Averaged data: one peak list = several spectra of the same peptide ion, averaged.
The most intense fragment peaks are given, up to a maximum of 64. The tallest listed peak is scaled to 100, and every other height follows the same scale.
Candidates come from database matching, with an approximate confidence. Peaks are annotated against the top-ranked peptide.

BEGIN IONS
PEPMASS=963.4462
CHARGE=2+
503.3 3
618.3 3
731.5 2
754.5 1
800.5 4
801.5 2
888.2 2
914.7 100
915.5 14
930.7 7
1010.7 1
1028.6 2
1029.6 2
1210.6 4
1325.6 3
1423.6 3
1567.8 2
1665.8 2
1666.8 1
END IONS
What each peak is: 914.7 (parent-H3PO4++), 800.5 (y7-H3PO4), 1210.6 (b11-H3PO4), 503.3 (y4), 618.3 (y5), 1325.6 (b12-H3PO4), 1423.6 (b12), 1028.6 (b9), 801.5 (y7-H3PO4 13C), 731.5 (y6), 1665.8 (b14), 1567.8 (b14-H3PO4), 1029.6 (b9 13C), 1666.8 (b14 13C)
Possible sequences:
1. VTNNINDEKS(+79.97)IDEINK, probability 85%
2. VT(+79.97)NNINDEKSIDEINK, probability 5%
Positional isomers that this scan does not fully resolve.
Monoisotopic mass: 1924.8779 Da; Intensity explained: 84%; Residues whose order the peaks leave open: V1-K9, E13-I14, N15-K16

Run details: Sample: Plasmodium falciparum. Fragmentation | CID. Expect fragment mass errors of up to 0.5 m/z.